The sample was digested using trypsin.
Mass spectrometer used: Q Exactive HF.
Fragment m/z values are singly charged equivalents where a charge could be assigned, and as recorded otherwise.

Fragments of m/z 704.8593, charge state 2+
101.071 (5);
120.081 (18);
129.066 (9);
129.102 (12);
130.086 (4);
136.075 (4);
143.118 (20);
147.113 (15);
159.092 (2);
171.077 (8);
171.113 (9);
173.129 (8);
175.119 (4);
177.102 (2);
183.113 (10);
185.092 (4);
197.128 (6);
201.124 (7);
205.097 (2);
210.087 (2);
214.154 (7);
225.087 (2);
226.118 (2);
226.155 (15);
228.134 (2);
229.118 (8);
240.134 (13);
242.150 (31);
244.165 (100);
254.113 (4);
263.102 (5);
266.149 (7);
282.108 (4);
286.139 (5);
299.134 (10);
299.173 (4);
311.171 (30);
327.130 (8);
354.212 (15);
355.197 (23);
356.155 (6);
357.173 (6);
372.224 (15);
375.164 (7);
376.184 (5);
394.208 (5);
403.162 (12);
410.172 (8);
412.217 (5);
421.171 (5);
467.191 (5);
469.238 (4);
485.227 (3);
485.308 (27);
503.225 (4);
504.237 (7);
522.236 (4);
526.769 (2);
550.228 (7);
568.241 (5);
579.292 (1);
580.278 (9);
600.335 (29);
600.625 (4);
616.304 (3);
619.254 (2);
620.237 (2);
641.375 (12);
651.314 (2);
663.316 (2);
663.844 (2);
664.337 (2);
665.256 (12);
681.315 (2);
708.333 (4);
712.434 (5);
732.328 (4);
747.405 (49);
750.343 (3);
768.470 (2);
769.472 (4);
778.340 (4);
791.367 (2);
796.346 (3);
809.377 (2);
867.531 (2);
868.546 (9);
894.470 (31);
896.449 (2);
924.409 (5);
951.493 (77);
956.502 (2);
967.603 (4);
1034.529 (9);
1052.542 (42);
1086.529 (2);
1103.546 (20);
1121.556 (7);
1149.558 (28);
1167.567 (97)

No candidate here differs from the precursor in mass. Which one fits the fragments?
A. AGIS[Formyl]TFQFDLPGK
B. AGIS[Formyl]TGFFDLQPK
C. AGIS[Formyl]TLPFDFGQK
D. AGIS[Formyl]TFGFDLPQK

The answer is B.

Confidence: 90%
Interpreted peaks:
101.07: a2
120.08: imm F
129.07: b2
129.10: y1-H2O
130.09: y1-NH3
143.12: internal GI-CO
147.11: y1
171.11: internal GI
177.10: internal GF-CO
201.12: internal IS[Formyl]-CO
205.10: internal GF
214.15: a3
226.12: internal QP
226.16: y2-H2O
229.12: internal IS[Formyl]
242.15: b3
244.17: y2
263.10: internal FD
286.14: internal GIS[Formyl]
354.21: y3-H2O
355.20: y3-NH3
357.17: b4
372.22: y3
376.18: internal FDL
410.17: internal FFD
421.17: internal S[Formyl]TGF
467.19: internal GFFD
485.31: y4
526.77: y9^2+
600.34: y5
747.41: y6
791.37: b8-H2O
809.38: b8
894.47: y7
924.41: b9
951.49: y8
1034.53: y9-H2O
1052.54: y9
1149.56: y10-H2O
1167.57: y10